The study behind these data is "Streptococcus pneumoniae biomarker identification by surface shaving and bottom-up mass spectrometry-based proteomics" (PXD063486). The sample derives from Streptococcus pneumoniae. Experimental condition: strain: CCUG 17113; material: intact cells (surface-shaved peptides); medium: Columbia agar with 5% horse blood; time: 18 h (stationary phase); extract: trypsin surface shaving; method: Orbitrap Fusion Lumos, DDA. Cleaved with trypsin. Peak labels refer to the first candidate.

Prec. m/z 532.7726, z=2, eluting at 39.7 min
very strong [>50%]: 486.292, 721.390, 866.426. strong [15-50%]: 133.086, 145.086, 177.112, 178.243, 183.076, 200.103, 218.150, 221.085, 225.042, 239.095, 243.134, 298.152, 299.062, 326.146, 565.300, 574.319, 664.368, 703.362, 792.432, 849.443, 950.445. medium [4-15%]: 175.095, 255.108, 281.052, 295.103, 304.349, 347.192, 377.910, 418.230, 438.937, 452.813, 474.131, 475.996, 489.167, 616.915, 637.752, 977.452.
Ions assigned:
* 218.15 = y2
* 255.11 = b4-H2O
* 326.15 = b5-H2O
* 347.19 = y3
* 418.23 = y4
* 565.30 = y5
* 664.37 = y6
* 721.39 = y7
* 792.43 = y8
* 849.44 = y9
Plausible peptides:
1. GGTGAGVFAEAK, firm, 99%
Modifications: none | Chemical formula: C46H73N13O16 | Calculated mass: 1063.5298 Da | Precursor error: +0.8 ppm | Share of listed intensity explained: 27% | Cleavages seen: 8 of 11 | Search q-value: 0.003 | Measured neutral mass: 1063.531 Da